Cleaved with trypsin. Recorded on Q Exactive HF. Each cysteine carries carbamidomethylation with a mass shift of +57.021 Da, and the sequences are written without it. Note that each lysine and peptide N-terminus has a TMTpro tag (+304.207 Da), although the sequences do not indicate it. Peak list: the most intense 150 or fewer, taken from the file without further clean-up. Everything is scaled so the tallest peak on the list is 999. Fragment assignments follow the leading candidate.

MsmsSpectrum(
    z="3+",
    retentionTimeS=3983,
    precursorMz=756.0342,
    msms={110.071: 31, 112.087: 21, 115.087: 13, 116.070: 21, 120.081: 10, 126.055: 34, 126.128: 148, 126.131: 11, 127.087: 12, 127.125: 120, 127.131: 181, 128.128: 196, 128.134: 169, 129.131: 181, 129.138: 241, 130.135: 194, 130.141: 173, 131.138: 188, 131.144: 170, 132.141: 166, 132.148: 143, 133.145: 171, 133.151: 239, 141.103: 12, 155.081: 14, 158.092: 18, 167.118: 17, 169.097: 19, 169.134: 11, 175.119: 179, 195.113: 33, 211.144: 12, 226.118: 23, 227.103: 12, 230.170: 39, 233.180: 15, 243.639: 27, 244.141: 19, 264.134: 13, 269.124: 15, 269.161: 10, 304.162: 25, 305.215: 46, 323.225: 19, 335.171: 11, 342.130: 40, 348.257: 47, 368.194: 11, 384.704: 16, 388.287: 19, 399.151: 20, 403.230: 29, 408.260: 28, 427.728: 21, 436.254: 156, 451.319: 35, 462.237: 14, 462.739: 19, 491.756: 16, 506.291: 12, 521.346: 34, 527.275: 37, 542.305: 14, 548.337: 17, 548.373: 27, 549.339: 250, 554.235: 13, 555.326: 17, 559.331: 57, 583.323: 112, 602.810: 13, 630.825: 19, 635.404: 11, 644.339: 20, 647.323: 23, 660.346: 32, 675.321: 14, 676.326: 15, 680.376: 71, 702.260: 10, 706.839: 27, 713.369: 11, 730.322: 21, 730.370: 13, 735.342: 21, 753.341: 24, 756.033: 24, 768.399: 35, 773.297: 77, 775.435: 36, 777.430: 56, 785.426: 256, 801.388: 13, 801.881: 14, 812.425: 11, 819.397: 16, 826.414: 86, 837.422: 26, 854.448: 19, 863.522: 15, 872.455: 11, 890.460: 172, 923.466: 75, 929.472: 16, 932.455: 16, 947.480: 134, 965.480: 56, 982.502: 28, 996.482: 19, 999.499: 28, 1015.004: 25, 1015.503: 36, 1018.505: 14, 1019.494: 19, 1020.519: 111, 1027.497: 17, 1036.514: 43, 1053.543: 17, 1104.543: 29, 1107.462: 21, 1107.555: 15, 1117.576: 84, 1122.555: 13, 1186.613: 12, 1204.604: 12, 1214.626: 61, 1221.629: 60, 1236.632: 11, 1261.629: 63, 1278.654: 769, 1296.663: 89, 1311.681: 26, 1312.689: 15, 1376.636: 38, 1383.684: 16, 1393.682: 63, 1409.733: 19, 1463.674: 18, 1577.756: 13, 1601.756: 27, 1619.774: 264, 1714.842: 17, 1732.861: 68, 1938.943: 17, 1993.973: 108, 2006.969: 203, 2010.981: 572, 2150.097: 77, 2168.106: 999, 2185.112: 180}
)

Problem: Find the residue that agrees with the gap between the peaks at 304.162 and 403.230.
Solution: Spacing 99.068 -> valine (V), residue mass 99.068.

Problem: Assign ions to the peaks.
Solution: 175.119 y1, 304.162 y2, 403.230 y3, 559.331 y4, 785.426 y6, 1376.636 y12, 436.254 b1, 549.339 b2, 775.435 b4, 890.460 b5, 947.480 b6, 1186.613 b9, 158.092 y1-17, 542.305 y4-17, 768.399 y6-17, 384.704 y6-17^2+, 854.448 y7-98, 427.728 y7-98^2+, 982.502 y8-98, 491.756 y8-98^2+, 1053.543 y9-98, 527.275 y9-98^2+, 1221.629 y11-98, 1278.654 y12-98, 1393.682 y13-98, 1619.774 y15-98, 1732.861 y16-98, 872.455 b5-18, 929.472 b6-18, 1296.663 b10-18, 1383.684 b11-98, 408.260 a1, 521.346 a2, 756.033 parent^3+, 127.087 int GP-28, 141.103 int PA-28, 155.081 int GP, 169.097 int PA, 211.144 int IP, 226.118 int GPA, 227.103 int PE, 342.130 int PED, 368.194 int PAAQ, 399.151 int PEDG, 112.087 immonium R-17, 305.215 tag ion, 126.128 tag reporter, 126.131 tag reporter, 127.125 tag reporter, 127.131 tag reporter, 128.128 tag reporter, 128.134 tag reporter, 129.131 tag reporter, 129.138 tag reporter, 130.135 tag reporter, 130.141 tag reporter, 131.138 tag reporter, 131.144 tag reporter, 132.141 tag reporter, 132.148 tag reporter, 133.145 tag reporter, 133.151 tag reporter

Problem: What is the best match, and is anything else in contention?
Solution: MIPEDGPAAQS[Phospho]PERVER
Certainty: 0.99